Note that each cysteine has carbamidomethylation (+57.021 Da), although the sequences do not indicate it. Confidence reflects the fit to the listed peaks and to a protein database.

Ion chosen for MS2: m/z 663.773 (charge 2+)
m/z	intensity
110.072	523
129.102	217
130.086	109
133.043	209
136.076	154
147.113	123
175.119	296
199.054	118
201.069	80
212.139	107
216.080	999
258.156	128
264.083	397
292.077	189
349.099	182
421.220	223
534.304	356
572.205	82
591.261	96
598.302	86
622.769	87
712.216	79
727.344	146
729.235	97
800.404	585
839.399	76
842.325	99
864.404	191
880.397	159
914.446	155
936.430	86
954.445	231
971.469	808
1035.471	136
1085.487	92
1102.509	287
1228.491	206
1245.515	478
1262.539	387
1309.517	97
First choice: CMGNHELYM(ox)R
Confidence in the match: 99%
PTMs: oxidation on M9
Formula: C53H83N17O17S3
Explained intensity: 57%
Backbone bonds with an ion: 7 of 9
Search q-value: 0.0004
Neutral mass: 1325.531 Da
Stretches of unproven order: C1-M2, Y8-M9
Annotated peaks:
y8-CH4SO 971.47
y6-CH4SO 800.40
immonium H 110.07
a2 264.08
y4-CH4SO 534.30
y1 175.12
y9-CH4SO 1102.51
y3-CH4SO 421.22
a1 133.04
y6 864.40
b2 292.08
b3 349.10
y7-CH4SO 914.45
immonium Y 136.08
y5 727.34
y8 1035.47
y2-CH4SO 258.16
b7 842.33
y4 598.30
b6-NH3 712.22

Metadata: Species listed for the study: Spodoptera frugiperda and Trichoplusia ni. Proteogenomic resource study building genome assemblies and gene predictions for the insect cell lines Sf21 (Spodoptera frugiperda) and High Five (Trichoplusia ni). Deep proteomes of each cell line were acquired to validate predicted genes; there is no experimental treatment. Sample details: strain: Sf21; material: cells; extract: tryptic peptides, high pH reversed-phase prefractionated; method: MaxQuant Andromeda peak list, HCD FTMS. Protease for the digest: trypsin. Processing: isotope clusters collapsed and converted to charge 1; other peaks left as measured.